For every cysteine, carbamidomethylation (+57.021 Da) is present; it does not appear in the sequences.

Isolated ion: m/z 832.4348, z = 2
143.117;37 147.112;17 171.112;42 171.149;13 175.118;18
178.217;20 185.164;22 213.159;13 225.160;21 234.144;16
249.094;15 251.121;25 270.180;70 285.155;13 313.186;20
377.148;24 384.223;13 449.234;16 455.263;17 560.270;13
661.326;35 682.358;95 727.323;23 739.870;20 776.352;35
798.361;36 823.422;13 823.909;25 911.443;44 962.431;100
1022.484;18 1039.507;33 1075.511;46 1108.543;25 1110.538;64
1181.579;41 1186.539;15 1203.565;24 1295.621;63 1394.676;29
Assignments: 147.112 is y1; 234.144 is y2; 449.234 is y4; 727.323 is y6; 798.361 is y7; 911.443 is y8; 1039.507 is y9; 1110.538 is y10; 1181.579 is y11; 1295.621 is y12; 1394.676 is y13; 171.112 is b2; 270.180 is b3; 1022.484 is y9-NH3; 143.117 is a2; 823.422 is precursor-H2O^2+; 285.155 is int(VNA); 313.186 is int(VVN); 384.223 is int(VVNA)
Best hit: AVVVNAAQLAS[+27.9949]YSQSK
Reliability: fairly confident, 85%
Other possibilities: anything else (doubtful, 15%)
Calculated mass: 1662.8577 Da | Backbone bonds with an ion: 12 of 15 | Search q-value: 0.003 | Protein: Mitochondrial 2-oxoglutarate/malate carrier protein (SLC25A11, Q02978) | Location: 191-206 | Taxon: Homo sapiens | Precursor neutral mass: 1662.855 Da

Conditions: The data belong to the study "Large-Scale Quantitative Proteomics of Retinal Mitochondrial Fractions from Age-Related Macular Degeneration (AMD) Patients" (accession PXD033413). Sample origin: Homo sapiens. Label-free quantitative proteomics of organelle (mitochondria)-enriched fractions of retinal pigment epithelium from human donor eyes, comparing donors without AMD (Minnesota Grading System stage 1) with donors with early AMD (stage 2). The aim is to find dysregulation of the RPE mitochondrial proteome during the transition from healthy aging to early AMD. Sample details: material: retinal pigment epithelium, organelle-enriched fraction; clinical group: no AMD (Minnesota Grading System stage 1). The enzyme used for digestion was trypsin. For these measurements the instrument was Orbitrap Fusion Lumos.